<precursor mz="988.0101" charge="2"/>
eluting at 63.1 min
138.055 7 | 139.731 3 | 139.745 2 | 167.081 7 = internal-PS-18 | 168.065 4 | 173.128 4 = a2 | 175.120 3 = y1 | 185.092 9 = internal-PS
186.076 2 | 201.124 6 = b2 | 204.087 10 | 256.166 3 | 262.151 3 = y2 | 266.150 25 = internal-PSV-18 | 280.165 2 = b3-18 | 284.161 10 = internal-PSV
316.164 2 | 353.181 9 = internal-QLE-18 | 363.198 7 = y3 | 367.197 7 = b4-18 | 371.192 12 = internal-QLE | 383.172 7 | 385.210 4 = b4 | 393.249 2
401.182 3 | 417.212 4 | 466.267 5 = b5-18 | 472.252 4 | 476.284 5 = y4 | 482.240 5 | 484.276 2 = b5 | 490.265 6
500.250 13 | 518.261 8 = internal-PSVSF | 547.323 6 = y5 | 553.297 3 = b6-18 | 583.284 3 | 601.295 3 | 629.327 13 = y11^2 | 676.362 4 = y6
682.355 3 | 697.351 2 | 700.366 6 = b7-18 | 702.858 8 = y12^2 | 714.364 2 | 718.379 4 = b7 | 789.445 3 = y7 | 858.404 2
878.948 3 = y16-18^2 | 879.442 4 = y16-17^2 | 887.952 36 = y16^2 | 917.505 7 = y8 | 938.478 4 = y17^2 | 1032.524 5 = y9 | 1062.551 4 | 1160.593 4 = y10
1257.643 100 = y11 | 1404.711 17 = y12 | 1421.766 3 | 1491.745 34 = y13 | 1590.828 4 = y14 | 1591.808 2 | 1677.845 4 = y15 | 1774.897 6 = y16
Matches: {"VTPSVSFPQDQLEALTSR": 0.99}
Calculated mass: 1974.0058 Da
Mass error: -0.1 ppm
Intensity explained: 80%
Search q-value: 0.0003
From protein: Malate dehydrogenase, mitochondrial (PSYICH_LOCUS1346, A0A9P0CJV0)
Residues: 211-228
Protein's organism: Psylliodes chrysocephalus

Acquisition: The sample under study is from Psylliodes chrysocephalus. Protein digestion was performed with trypsin. Note that the data were acquired on Q Exactive with HCD fragmentation.